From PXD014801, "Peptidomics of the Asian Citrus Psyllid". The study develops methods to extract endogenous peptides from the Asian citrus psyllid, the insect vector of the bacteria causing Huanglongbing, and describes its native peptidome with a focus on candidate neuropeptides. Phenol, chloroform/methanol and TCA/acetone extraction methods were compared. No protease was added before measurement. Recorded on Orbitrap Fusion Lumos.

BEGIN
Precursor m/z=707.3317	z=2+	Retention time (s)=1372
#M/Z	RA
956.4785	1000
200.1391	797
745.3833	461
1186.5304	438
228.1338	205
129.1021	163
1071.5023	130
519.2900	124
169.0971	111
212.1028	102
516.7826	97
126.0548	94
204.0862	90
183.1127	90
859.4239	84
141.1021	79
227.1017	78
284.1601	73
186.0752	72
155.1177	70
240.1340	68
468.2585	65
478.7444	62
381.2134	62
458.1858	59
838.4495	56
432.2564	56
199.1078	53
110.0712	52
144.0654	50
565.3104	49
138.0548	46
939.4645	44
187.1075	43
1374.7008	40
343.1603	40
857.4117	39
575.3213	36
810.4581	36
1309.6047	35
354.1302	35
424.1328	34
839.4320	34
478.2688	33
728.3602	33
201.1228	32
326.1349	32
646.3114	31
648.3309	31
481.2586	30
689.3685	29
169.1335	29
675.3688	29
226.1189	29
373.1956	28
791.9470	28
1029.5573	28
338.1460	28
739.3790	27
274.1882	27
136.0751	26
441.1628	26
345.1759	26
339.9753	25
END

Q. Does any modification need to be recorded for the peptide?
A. No.

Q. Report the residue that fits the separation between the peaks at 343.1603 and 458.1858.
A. Delta = 115.0255; match: aspartate (D) (residue mass 115.0269).

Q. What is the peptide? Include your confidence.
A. NIDDPNPESGTRV (very high, 99%)

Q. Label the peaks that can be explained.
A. 274.1882 is y2; 432.2564 is y4; 519.2900 is y5; 648.3309 is y6; 745.3833 is y7; 373.1956 is y7++; 859.4239 is y8; 956.4785 is y9; 478.7444 is y9++; 1071.5023 is y10; 1186.5304 is y11; 228.1338 is b2; 343.1603 is b3; 458.1858 is b4; 728.3602 is y7-NH3; 326.1349 is b3-NH3; 441.1628 is b4-NH3; 200.1391 is a2; 199.1078 is int. PE-CO; 212.1028 is int. PN; 227.1017 is int. PE

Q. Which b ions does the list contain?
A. b2, b3 and b4.

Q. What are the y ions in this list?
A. y2, y4, y5, y6, y7, y8, y9, y10 and y11.

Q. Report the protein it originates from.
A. Uncharacterized protein LOC103513319 (LOC103513319, A0A1S3D806), residues 49 to 61.